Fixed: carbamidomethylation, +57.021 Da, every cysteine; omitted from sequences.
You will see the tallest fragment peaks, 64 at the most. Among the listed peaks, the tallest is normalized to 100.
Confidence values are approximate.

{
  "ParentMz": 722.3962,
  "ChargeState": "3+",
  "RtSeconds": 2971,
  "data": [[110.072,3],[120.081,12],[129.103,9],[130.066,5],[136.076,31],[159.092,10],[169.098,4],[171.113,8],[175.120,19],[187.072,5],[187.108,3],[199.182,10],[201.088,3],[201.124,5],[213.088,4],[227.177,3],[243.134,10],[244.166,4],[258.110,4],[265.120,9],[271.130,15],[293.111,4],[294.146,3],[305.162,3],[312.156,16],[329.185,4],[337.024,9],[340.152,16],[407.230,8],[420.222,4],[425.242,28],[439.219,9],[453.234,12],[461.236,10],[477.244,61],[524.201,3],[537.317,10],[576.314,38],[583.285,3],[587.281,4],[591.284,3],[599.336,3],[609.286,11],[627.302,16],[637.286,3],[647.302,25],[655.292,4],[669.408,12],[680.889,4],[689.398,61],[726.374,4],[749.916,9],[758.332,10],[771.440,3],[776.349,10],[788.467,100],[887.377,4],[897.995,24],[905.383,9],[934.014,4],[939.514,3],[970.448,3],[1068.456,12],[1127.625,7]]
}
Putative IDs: {"[+43.0058]-DAKLDKAQIHDVVLVGGSTR": "good, 90%"}
Formula: C92H157N29O31
Calculated mass: 2164.1600 Da
Error: +3.1 ppm
Explained intensity: 38%
Cleavages seen: 6 of 19
From protein: Heat shock 70 kDa protein 6 (HSPA6, P17066)
Protein positions: 325-344
Organism: Homo sapiens
Order not fixed by the main ion series: D1-V12, G17-T19
Annotation: imm H = 110.072; y1 = 175.120; y4 = 420.222; y5 = 477.244; y6 = 576.314; y7 = 689.398; y8-NH3 = 771.440; y8 = 788.467

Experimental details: Biological source: Homo sapiens. Proteins were proteolysed with trypsin. Fragmentation by HCD.